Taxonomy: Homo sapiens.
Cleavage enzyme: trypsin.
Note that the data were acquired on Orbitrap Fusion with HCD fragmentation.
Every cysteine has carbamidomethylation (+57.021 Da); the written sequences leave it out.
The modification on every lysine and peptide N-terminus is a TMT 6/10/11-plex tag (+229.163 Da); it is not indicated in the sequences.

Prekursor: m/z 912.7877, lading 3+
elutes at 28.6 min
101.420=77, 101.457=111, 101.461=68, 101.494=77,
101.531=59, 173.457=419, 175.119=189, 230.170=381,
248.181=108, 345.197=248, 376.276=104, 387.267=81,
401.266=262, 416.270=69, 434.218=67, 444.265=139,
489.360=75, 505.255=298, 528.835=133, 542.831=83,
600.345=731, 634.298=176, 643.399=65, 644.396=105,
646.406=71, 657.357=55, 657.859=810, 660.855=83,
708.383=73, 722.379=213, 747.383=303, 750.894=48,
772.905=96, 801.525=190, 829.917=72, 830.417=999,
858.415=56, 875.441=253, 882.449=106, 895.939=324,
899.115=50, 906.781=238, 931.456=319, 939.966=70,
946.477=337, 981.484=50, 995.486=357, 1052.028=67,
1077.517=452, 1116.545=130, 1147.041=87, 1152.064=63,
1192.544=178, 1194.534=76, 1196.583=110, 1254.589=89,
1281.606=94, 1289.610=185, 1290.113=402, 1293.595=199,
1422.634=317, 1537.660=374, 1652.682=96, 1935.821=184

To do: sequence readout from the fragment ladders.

The precursor's neutral mass is 2735.341 Da, given m/z 912.7877 and charge 3+.

y ions in order from the C-terminus, measured from water plus a proton (19.018):
y1 175.119: +156.101 = R
y3 434.218: +259.099 = possibly C(+57.02) + V, or M + Q (order not shown)
y4 505.255: +71.037 = A
y5 634.298: +129.043 = E
y6 747.383: +113.085 = L/I
y7 875.441: +128.058 = Q
y8 946.477: +71.036 = A
y9 1077.517: +131.040 = M
y10 1192.544: +115.027 = D
y11 1293.595: +101.051 = T
y12 1422.634: +129.039 = E
y13 1537.660: +115.026 = D
y14 1652.682: +115.022 = D
y16 1935.821: +283.139 = possibly P + W (order not shown)
Last y ion to MH+: 800.53 = a gap (residues unknown)

From a start of one proton (1.007), the b ions read from the N-terminal end:
b1 345.197: +344.190 = D with the terminal +229.16
b2 444.265: +99.068 = V
b3 801.525: +357.260 = K(+229.16)

These singly charged ions give only part of the sequence: DVK[283.139]DDETDMAQLEA[259.099]R. Mass does not tell L from I, so L stands for either.

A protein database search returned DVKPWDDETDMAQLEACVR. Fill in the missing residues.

283.139: PW, 283.132 by calculation
259.099: C[Carbamidomethyl]V, 259.099 by calculation
Total: 2735.330 Da calculated, 2735.341 Da from the precursor.

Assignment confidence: 99%
Peaks accounted for: b10^2 (830.417) | b7^2 (657.859) | b6^2 (600.345) | y9 (1077.517) | cleaved tag (230.170) | y13 (1537.660) | b13^2 (995.486) | y8 (946.477) | b11^2 (895.939) | b12^2 (931.456) | y12 (1422.634) | y6 (747.383) | y4 (505.255) | b3^2 (401.266) | y7 (875.441) | b1 (345.197) | precursor-18^3 (906.781) | b8^2 (722.379) | y11 (1293.595) | b3 (801.525) | y1 (175.119) | y16 (1935.821) | y10 (1192.544) | y5 (634.298) | b2 (444.265) | b15^2 (1116.545) | y18^2 (1196.583) | b9^2 (772.905) | y14 (1652.682) | b18^2 (1281.606) | y17^2 (1147.041) | b5^2 (542.831) | a2 (416.270) | b14^2 (1052.028) | y3 (434.218) | b16^2 (1152.064) | y7-17 (858.415)